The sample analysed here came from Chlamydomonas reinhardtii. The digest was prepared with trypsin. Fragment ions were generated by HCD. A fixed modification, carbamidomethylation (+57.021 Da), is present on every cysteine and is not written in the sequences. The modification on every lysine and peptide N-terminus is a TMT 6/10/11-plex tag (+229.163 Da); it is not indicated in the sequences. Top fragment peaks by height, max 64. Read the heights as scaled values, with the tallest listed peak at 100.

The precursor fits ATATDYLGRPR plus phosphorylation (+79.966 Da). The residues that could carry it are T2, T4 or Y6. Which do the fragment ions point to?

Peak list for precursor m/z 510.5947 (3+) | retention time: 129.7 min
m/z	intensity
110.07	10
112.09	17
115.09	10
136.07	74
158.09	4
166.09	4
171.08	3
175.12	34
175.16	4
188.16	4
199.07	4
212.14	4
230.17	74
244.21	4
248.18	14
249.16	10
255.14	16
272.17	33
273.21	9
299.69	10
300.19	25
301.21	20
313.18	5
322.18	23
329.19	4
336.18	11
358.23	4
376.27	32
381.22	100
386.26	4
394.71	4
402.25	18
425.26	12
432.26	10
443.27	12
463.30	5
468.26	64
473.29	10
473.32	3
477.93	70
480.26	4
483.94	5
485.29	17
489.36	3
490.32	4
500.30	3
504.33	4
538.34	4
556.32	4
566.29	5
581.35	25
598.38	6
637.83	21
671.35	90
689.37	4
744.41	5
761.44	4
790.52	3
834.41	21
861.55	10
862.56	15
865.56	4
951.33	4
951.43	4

The peptide is ATAT[Phospho]DYLGRPR; the site is T4. The site that agrees with b2+ at 402.25 and b3+ at 473.29 is T4 and not T2. Localization to T4 is in line with y6++ at 381.22 and y6+ at 761.44; localization to Y6 is not.

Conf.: confident
Ions assigned:
y1+	175.12
y2+	272.17
y4+	485.29
y5+	598.38
y5++	299.69
y6+	761.44
y6++	381.22
b1+	301.21
b2+	402.25
b3+	473.29
y1-NH3+	158.09
y2-NH3+	255.14
y4-NH3+	468.26
y5-NH3+	581.35
y6-NH3+	744.41
y8-H3PO4++	480.26
y10-H3PO4++	566.29
b4-H3PO4+	556.32
b5-H3PO4+	671.35
b6-H3PO4+	834.41
a1+	273.21
precursor-H3PO4+++	477.93
Imm-R-NH3	112.09
Imm-Y	136.07
cleaved tag	230.17